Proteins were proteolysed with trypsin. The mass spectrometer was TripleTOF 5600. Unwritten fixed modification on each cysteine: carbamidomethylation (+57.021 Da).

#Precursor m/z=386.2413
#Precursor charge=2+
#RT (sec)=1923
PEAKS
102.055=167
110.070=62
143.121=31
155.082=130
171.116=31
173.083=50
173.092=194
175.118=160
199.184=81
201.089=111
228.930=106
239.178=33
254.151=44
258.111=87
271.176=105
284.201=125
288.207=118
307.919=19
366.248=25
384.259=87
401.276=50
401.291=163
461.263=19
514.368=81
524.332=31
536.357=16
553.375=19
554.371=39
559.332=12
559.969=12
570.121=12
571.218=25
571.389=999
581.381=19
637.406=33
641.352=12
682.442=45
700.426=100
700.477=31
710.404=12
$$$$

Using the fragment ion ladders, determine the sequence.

Precursor m/z = 386.2413, charge = 2+, neutral mass = 770.468 Da.

y series read C-terminus first; origin at water plus a proton (19.018):
y1 175.118: +156.100 = R
y2 288.207: +113.089 = L/I
y3 401.291: +113.084 = L/I
y4 514.368: +113.077 = L/I
y5 571.389: +57.021 = G
y6 700.426: +129.037 = E
Last y ion to whole peptide (MH+): 71.05 = A

In the b series, reading runs from the N-terminus and begins at a proton (1.007):
b2 201.089: +200.082 = possibly A + E (order not shown)
b3 258.111: +57.022 = G

With a calculated mass of 770.465 Da, AEGLLLR is the matched peptide. The ladders do not distinguish L from I.

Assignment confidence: 99%
Annotated peaks: 175.118 y1, 288.207 y2, 401.291 y3, 514.368 y4, 571.389 y5, 700.426 y6, 201.089 b2, 258.111 b3, 271.176 y2-NH3, 384.259 y3-NH3, 554.371 y5-NH3, 173.092 a2, 102.055 immonium E